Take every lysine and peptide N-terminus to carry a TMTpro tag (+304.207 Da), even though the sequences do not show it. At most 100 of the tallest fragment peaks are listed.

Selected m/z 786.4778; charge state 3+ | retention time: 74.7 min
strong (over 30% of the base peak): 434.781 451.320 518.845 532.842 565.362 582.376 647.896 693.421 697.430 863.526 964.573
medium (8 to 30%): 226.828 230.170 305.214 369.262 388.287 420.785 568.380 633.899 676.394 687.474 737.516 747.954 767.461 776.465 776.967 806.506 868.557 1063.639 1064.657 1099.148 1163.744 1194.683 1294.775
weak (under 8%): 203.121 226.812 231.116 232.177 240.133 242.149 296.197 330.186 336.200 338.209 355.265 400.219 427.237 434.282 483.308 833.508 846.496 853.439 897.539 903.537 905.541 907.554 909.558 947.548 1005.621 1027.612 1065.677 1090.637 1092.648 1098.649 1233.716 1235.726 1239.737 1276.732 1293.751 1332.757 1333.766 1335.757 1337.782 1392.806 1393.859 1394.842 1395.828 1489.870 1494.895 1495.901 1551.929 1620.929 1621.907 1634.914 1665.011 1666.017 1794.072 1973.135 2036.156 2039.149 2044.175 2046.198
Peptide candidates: {"KMPVVMVTGLQNK": "99%"}
Mods: only the fixed ones | Molecular formula: C87[13C]21H188N20[15N]6O26S2 | Theoretical neutral mass: 2356.4156 Da | Share of listed intensity explained: 76% | Bond coverage: 12 of 12 | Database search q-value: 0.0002 | Organism: Bdellovibrio bacteriovorus
Fragment annotation: y1 at 451.32; y2 at 565.36; y3 at 693.42; y4 at 806.51; y5 at 863.53; y6 at 964.57; y7 at 1063.64; y8 at 1194.68; y9 at 1293.75; y11 at 1489.87; b1 at 737.52; b1++ at 369.26; b2 at 868.56; b2++ at 434.78; b3++ at 483.31; b4++ at 532.84; b5 at 1163.74; b5++ at 582.38; b6 at 1294.78; b6++ at 647.90; b7 at 1393.86; b7++ at 697.43; b8 at 1494.90; b8++ at 747.95; b9 at 1551.93; b9++ at 776.47; b10 at 1665.01; y3-NH3 at 676.39; y5-NH3 at 846.50; y6-NH3 at 947.55; y9-NH3 at 1276.73; b9-H2O++ at 767.46; internal VM-CO at 203.12; internal VM at 231.12; internal LQ at 242.15; internal PVV at 296.20; internal VVM at 330.19; internal TGLQ at 400.22; internal MPVV at 427.24; whole tag at 305.21; b9++ isotope at 776.97; b8 isotope at 1495.90; b10 isotope at 1666.02

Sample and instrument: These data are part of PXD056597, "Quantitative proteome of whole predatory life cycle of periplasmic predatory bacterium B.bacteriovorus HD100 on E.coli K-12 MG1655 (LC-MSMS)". In terms of species, the sample is from Bdellovibrio bacteriovorus HD100. Sample details: strain: HD100 and K-12 MG1655; material: cell pellet; genotype: wild type; medium: Ca/HEPES buffer. Protein cleavage by trypsin. Run on Orbitrap Fusion Lumos.